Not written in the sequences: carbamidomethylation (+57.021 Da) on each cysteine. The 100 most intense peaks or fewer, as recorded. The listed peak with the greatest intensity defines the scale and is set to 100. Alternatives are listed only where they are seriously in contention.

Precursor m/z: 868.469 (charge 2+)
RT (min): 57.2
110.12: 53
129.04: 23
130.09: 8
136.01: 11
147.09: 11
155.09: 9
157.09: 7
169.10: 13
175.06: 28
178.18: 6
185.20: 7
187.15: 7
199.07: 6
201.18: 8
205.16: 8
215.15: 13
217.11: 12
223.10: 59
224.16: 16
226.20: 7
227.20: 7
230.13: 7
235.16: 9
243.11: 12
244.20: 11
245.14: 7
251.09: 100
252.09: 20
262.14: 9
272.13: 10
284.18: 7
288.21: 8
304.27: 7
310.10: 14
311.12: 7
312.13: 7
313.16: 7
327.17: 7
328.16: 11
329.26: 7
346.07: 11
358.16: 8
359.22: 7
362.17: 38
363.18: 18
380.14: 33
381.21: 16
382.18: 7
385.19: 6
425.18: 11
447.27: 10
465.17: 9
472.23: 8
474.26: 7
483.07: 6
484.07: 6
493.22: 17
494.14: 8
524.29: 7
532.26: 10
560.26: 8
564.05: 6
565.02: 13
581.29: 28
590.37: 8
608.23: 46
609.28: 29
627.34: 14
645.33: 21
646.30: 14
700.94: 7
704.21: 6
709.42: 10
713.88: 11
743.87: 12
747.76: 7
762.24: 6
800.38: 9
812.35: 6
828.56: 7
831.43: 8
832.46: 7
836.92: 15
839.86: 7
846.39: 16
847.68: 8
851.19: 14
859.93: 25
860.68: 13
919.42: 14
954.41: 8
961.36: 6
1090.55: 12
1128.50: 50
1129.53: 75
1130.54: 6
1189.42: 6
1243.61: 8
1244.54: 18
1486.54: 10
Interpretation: HLEIDPLSADKTQLR, firm
Elemental formula: C75H126N22O25; Share of listed intensity explained: 34%; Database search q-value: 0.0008; Order not shown by the fragments: H1-L2, P6-S8, A9-D10, K11-Q13
Identified fragments:
  251.09 b2
  223.10 a2
  1128.50 y10
  608.23 b5
  362.17 b3-18
  380.14 b3
  175.06 y1
  645.33 y5
  493.22 b4
  627.34 y5-18
  565.02 y10^2
  743.87 y13^2
  465.17 a4
  800.38 b7-18
  590.37 b5-18
  288.21 y2
  1243.61 y11
  831.43 y7
  157.09 y1-18

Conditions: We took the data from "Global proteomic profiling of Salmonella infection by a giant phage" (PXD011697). The sample under study is from Salmonella phage SPN3US. The sample: material: cells; medium: M9CA medium with glucose. Protein cleavage by trypsin. Spectrometer: Orbitrap Fusion Lumos. Fragment tolerance: 0.5 m/z.